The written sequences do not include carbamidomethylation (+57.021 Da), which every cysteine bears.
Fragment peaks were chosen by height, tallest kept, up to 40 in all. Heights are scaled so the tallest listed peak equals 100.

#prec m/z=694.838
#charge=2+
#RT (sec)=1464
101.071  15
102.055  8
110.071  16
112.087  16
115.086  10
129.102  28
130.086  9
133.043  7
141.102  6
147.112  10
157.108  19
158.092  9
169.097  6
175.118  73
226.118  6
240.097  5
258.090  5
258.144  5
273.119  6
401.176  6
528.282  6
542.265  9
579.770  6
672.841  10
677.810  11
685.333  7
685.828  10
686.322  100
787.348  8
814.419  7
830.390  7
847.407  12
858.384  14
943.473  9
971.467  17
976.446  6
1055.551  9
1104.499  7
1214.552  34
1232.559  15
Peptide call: RQQEMNALQDR, probability 0.99
Modifications: none
Theoretical neutral mass: 1387.6626 Da
Protein's organism: Sparus aurata
Neutral mass: 1387.661 Da
Order taken from the database: M5-N6, Q9-D10
Interpreted peaks:
| m/z | ion |
|---|---|
| 101.071 | immonium Q |
| 102.055 | immonium E |
| 112.087 | immonium R-NH3 |
| 157.108 | y1-H2O |
| 158.092 | y1-NH3 |
| 175.118 | y1 |
| 273.119 | y2-NH3 |
| 401.176 | y3-NH3 |
| 542.265 | b4 |
| 685.828 | prec-H2O(2+) |
| 686.322 | prec-NH3(2+) |
| 787.348 | b6 |
| 830.390 | a7 |
| 847.407 | y7 |
| 858.384 | b7 |
| 943.473 | a8 |
| 971.467 | b8 |
| 976.446 | y8 |
| 1104.499 | y9 |
| 1214.552 | b10 |
| 1232.559 | y10 |

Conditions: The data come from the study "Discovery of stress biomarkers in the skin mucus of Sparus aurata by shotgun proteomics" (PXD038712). This one is from Sparus aurata. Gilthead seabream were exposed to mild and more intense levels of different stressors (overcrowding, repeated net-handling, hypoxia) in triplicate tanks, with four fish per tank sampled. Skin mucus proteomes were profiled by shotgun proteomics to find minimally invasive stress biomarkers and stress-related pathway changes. The sample: material: skin mucus; treatment: hypoxia. Digestion: trypsin. MS/MS acquired on Q Exactive.